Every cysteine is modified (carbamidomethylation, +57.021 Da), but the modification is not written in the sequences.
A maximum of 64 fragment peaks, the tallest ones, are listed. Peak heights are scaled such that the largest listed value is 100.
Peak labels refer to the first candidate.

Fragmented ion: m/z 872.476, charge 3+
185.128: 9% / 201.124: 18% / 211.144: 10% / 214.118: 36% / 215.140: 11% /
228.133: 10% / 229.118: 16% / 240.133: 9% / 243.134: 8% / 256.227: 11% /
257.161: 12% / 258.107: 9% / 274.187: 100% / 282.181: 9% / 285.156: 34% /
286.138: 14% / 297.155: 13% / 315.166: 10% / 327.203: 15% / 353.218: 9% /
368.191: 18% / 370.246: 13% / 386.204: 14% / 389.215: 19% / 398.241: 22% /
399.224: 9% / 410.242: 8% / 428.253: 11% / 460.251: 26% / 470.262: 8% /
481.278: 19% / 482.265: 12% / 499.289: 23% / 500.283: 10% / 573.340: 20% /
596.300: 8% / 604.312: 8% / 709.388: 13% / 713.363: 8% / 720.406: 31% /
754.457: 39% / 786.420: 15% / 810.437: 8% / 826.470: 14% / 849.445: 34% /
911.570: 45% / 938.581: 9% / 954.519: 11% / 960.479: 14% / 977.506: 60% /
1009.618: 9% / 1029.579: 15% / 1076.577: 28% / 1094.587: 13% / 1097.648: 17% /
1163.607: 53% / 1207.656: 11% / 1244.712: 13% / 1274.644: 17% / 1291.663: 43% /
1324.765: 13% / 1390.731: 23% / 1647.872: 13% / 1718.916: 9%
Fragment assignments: 274.187 y2 | 389.215 y3 | 460.251 y4 | 573.340 y5 | 720.406 y6 | 849.445 y7 | 977.506 y8 | 1076.577 y9 | 1163.607 y10 | 1291.663 y11 | 1390.731 y12 | 1647.872 y15 | 1718.916 y16 | 214.118 b3 | 285.156 b4 | 398.241 b5 | 499.289 b6 | 257.161 y2-17 | 960.479 y8-17 | 1274.644 y11-17 | 481.278 b6-18 | 1094.587 b13-18 | 1207.656 b14-18 | 370.246 a5 | 185.128 internal AL | 201.124 internal SL | 215.140 internal LT | 228.133 internal VQ | 258.107 internal QE | 286.138 internal PTS | 297.155 internal VQS-18 | 315.166 internal VQS | 327.203 internal AAAL | 399.224 internal PTSL | 428.253 internal SLVQ | 470.262 internal PTSLA
Peptide candidates:
1) AAAALTPTSLAGSLVQSVQEFLADVR [very strong]
Mods: none
Theoretical neutral mass: 2614.3966 Da
Explained intensity: 68%
Source protein: Secreted protein (FRAAL5253, Q0RF64)

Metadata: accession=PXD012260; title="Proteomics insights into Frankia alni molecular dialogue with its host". Source species: Frankia alni ACN14a. Recorded for this sample: strain: ACN14a. Digestion was done with trypsin. Tandem mass spectra were obtained on Q Exactive.